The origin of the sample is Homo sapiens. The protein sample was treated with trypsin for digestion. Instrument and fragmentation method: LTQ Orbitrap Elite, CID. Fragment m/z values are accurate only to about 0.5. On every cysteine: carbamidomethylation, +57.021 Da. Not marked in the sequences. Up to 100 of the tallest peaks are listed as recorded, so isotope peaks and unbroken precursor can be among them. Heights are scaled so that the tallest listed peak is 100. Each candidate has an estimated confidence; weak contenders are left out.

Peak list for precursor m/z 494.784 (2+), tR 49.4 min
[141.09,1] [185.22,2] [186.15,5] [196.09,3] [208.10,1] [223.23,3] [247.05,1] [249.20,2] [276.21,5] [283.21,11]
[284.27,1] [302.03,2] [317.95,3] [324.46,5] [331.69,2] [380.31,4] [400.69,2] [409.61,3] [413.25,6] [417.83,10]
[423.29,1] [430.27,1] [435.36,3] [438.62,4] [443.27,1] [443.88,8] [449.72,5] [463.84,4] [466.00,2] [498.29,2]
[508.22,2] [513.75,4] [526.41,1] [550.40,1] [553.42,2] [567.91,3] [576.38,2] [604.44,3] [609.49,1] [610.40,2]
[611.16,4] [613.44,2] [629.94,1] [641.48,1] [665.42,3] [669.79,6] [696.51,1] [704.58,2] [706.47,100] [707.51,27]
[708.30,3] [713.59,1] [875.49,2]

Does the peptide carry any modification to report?
Nope.

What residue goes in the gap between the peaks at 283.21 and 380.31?
A difference of 97.10 is observed; it matches proline (P), residue mass 97.05.

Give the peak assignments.
  276.21 y2
  706.47 y6
  417.83 y7++
  283.21 b3
  380.31 b4
  707.51 y6 isotope

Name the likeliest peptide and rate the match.
PGKPGIYTR
P(correct): 90%

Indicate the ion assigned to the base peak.
The peak at m/z 706.47 comes from y6, that is, the last 6 residues (PGIYTR), charge 1+.

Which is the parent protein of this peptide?
Apolipoprotein B-100 (APOB, P04114), residues 4205 to 4213.

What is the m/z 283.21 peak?
m/z: 283.21 | Ion: b3 | Description: the first 3 residues (PGK), charge 1+